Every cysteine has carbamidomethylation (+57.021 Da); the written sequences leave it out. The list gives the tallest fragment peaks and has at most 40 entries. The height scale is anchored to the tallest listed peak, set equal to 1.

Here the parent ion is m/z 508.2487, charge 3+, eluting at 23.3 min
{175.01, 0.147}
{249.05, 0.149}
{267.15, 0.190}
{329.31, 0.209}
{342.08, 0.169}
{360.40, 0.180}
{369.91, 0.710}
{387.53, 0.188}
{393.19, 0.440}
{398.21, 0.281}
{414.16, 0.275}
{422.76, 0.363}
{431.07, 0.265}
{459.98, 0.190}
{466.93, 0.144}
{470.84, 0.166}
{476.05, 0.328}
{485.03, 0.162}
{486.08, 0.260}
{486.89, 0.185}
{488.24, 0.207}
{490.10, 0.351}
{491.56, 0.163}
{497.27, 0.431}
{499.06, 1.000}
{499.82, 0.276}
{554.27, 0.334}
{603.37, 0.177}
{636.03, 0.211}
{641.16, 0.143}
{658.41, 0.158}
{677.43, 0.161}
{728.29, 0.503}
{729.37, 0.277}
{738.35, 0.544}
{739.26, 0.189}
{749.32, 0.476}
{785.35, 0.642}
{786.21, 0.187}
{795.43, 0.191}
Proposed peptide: DRGEAGAAGPSGPAGPR - 90%
Formula: C61H99N23O23
Monoisotopic mass: 1521.7284 Da
Mass error: -2.7 ppm
Share of listed intensity explained: 44%
Bonds covered: 5 of 16
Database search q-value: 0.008
Species: Mus musculus
Measured neutral mass: 1521.724 Da
Peak labels:
175.01 y1
497.27 y5
554.27 y6
738.35 y8
369.91 y8(2+)
795.43 y9
398.21 y9(2+)
728.29 b8
785.35 b9
393.19 b9(2+)
329.31 b7(2+) or y3
729.37 b8+i
739.26 y8+i
786.21 b9+i

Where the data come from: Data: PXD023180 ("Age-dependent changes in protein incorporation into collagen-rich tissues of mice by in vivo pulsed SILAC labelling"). Species sampled: Mus musculus. Sample conditions: treatment: pulsed SILAC heavy lysine diet. Proteolysis: trypsin. Fragmentation technique: CID. Fragments were measured at unit resolution, so match them within 0.5 m/z.